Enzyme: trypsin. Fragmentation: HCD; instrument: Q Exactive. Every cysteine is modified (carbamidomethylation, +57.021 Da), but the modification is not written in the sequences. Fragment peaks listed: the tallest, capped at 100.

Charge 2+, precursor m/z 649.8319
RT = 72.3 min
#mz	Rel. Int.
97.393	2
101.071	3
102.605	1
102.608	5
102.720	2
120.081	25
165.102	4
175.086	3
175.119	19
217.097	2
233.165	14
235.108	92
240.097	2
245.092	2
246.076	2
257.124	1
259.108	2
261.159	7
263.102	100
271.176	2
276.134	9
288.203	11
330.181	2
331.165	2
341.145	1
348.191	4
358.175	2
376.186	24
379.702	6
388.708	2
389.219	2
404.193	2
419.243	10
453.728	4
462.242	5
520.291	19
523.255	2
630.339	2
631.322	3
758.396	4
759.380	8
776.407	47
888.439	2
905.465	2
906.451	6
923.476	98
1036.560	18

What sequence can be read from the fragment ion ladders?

Precursor at m/z 649.8319 and 2+, hence neutral mass 1297.649 Da.

For the y series, read from the C-terminus and start from water plus a proton (19.018):
y1 175.119: +156.101 = R
y2 288.203: +113.084 = L/I
y3 419.243: +131.040 = M
y4 520.291: +101.048 = T
y6 776.407: +256.116 = maybe Q + Q
y7 923.476: +147.069 = F
y8 1036.560: +113.084 = L/I
Whole peptide (MH+) minus the last y ion: 262.10 = perhaps D + F, or M + M (order unknown)

b series, read from the N-terminus, starting from a proton (1.007):
b2 263.102: +262.095 = perhaps D + F, or M + M (order unknown)
b3 376.186: +113.084 = L/I
b4 523.255: +147.069 = F

Together the steps give [262.095 Da]LF[256.116 Da]TMLR, with each open stretch written as its mass. L = Leu or Ile.

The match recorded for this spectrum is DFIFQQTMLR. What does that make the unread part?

262.095 Da is DF, whose residues add up to 262.095.
256.116 Da is QQ, whose residues add up to 256.117.
The peptide's calculated mass is 1297.649 Da.

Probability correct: 99%
Fragment matches: 263.10 b2 | 923.48 y7 | 235.11 a2 | 776.41 y6 | 120.08 Imm-F | 376.19 b3 | 175.12 y1 | 520.29 y4 | 1036.56 y8 | 233.17 int(FI-CO) | 288.20 y2 | 419.24 y3 | 276.13 int(FQ) | 759.38 y6-NH3 | 261.16 int(FI) | 379.70 y6-H2O²⁺ | 906.45 y7-NH3 | 462.24 y7²⁺ | 348.19 a3 | 453.73 y7-NH3²⁺ | 758.40 y6-H2O | 631.32 y5-NH3 | 101.07 Imm-Q | 630.34 y5-H2O | 389.22 int(IFQ) | 388.71 y6²⁺ | 271.18 y2-NH3 | 358.18 b3-H2O | 523.26 b4 | 404.19 int(FQQ) | 245.09 b2-H2O | 905.47 y7-H2O | 257.12 int(QQ)